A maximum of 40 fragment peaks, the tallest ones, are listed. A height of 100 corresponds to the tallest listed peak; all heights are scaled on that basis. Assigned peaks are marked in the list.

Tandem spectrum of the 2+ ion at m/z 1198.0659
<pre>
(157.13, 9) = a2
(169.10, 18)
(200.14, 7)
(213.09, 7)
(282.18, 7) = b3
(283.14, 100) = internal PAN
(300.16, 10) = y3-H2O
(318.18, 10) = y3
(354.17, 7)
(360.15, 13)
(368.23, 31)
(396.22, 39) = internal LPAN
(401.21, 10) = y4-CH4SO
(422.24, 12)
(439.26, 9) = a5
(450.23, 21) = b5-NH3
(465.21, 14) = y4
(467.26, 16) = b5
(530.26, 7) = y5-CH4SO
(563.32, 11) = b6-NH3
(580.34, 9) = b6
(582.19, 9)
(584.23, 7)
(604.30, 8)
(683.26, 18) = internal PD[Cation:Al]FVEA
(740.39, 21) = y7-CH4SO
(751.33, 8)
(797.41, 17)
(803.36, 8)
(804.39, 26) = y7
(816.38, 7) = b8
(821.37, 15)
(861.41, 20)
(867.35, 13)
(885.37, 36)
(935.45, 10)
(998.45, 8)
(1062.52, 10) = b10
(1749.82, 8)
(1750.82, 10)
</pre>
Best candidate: ALPANLPDFVEADITPLEM[Oxidation]GNK and an aluminium ion in place of three protons (+23.958 Da), position not fixed by the fragments [40%]

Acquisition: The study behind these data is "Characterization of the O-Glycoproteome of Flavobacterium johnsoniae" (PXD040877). Sample source (organism): Flavobacterium johnsoniae UW101. Proteins were cut into peptides with trypsin. Spectra were acquired on Orbitrap Fusion Lumos.